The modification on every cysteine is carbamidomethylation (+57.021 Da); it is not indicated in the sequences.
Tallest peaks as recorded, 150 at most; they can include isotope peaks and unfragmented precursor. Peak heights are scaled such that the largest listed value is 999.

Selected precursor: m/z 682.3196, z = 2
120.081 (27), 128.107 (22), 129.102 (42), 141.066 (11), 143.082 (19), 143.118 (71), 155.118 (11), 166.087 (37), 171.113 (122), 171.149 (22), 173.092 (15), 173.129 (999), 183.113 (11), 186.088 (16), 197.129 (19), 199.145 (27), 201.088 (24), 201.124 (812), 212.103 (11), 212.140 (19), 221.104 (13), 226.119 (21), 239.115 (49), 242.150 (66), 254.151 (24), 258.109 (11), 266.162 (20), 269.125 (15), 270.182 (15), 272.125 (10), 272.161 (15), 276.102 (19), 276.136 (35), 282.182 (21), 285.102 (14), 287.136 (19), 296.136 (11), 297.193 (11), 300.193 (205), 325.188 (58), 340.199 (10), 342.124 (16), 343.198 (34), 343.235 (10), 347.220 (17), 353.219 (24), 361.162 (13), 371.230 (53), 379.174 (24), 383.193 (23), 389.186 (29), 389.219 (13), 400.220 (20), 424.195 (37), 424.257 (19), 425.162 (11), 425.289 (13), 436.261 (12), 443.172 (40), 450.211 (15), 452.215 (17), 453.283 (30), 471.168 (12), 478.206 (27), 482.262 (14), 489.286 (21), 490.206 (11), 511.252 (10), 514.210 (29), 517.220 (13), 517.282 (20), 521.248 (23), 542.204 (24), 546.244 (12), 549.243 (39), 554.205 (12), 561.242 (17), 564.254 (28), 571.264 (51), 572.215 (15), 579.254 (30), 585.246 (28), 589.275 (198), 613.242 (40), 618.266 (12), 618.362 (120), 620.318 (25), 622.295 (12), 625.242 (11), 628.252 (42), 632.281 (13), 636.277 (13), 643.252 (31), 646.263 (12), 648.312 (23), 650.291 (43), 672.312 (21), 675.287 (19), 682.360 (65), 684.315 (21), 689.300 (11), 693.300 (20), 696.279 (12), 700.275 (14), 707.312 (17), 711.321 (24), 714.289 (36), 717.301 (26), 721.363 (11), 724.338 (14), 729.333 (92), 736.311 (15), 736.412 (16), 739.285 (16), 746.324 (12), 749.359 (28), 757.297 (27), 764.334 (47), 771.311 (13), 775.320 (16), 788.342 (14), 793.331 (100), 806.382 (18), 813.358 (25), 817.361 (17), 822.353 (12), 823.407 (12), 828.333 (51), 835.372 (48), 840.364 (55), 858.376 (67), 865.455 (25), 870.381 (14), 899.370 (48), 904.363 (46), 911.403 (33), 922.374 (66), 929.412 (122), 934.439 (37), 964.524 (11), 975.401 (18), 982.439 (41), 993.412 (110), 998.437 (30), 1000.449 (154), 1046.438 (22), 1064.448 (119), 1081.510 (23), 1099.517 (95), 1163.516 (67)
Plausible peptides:
1. TVVAAEGM[Oxidation]HTGQF, probability 0.99
Theoretical neutral mass: 1362.6238 Da | Error: +0.6 ppm | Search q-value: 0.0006 | Protein match: Large ribosomal subunit protein uL2 (rpl-8, Q9XVF7) | Species: Caenorhabditis elegans | Cleavage: one end was not made by the enzyme | Order taken from the database: T1-V2, T10-Q12
Peak labels: 120.081 F immonium, 143.082 int. AA, 143.118 int. VA-CO, 166.087 y1+, 171.113 int. VA, 171.149 int. VV-CO, 173.092 int. AE-CO, 173.129 a2+, 183.113 b2-H2O+, 186.088 int. GQ, 199.145 int. VV, 201.088 int. AE, 201.124 b2+, 221.104 int. HT-H2O, 239.115 int. HT, 242.150 int. VAA, 258.109 int. AEG, 269.125 int. TGQ-H2O, 270.182 int. VVA, 272.125 int. AAE, 276.136 y2-H2O+, 282.182 b3-H2O+, 285.102 int. M[Oxidation]H, 287.136 int. TGQ, 296.136 int. HTG, 300.193 b3+, 342.124 int. GM[Oxidation]H, 343.235 a4+, 353.219 b4-H2O+, 371.230 b4+, 424.195 int. HTGQ, 424.257 b5-H2O+, 443.172 int. GM[Oxidation]HT, 452.215 y4+, 471.168 int. EGM[Oxidation]H, 571.264 y5-H2O+, 589.275 y5+, 672.312 y6-CH4SO+, 729.333 y7-CH4SO+, 736.311 y6+, 775.320 y7-H2O+, 793.331 y7+, 858.376 y8-CH4SO+, 904.363 y8-H2O+, 922.374 y8+, 929.412 y9-CH4SO+, 975.401 y9-H2O+, 993.412 y9+, 1000.449 y10-CH4SO+, 1046.438 y10-H2O+, 1064.448 y10+, 1099.517 y11-CH4SO+, 1163.516 y11+

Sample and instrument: The sample originates from Caenorhabditis elegans. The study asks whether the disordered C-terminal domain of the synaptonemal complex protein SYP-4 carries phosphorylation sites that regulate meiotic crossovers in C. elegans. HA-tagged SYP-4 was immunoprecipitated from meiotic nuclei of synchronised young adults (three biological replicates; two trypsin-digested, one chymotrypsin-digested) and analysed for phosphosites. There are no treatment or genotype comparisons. Sample details: strain: syp-4::ha(ie29); gfp::cosa-1(meIs8); genotype: HA-tagged SYP-4, GFP-tagged COSA-1; material: meiotic nuclei from germline; time: young adult (48 hours after L1); medium: peptone-enriched nematode growth medium with E. coli OP50; treatment: bait: anti-HA antibody (SYP-4::HA); extract: anti-HA immunoprecipitation, in-gel digestion. Enzyme used for proteolysis: chymotrypsin.